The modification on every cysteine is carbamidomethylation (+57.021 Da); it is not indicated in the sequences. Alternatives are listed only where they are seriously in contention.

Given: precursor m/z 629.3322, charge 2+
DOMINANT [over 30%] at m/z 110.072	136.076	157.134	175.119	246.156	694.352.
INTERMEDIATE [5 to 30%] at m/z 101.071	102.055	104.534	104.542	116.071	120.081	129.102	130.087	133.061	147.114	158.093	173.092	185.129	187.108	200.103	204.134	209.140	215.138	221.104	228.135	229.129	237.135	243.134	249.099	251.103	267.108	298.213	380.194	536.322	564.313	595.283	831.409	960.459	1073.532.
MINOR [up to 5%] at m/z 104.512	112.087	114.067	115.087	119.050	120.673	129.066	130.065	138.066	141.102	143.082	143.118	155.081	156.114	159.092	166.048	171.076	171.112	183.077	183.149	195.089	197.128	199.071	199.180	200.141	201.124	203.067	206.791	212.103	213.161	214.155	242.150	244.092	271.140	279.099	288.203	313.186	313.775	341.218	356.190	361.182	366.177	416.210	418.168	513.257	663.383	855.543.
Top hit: ALIEHVYADAR
Reliability: 99%
PTMs: none; Calculated mass: 1256.6513 Da; Matched intensity: 63%; Bond coverage: 8 of 10; Source protein: Acetyltransferase (GNAT) domain protein (L490_5073, A0ABR4RH09); Protein's organism: Bordetella bronchiseptica
Assignments: immonium E at 102.055, immonium H at 110.072, immonium R-NH3 at 112.087, immonium Y at 136.076, a2 at 157.134, y1-NH3 at 158.093, y1 at 175.119, b2 at 185.129, int HV-CO at 209.140, int IE-CO at 215.138, y2-NH3 at 229.129, int HV at 237.135, int IE at 243.134, y2 at 246.156, int EH-H2O at 249.099, int EH at 267.108, b3 at 298.213, y3 at 361.182, int EHV at 366.177, int IEH at 380.194, y7++ at 416.210, a5 at 536.322, b5 at 564.313, y5 at 595.283, b6 at 663.383, y6 at 694.352, y7 at 831.409, y8 at 960.459, y9 at 1073.532

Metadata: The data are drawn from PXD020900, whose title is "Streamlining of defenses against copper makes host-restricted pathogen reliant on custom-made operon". Source species: Bordetella bronchiseptica. Proteolytic enzyme: trypsin. For these measurements the instrument was Q Exactive.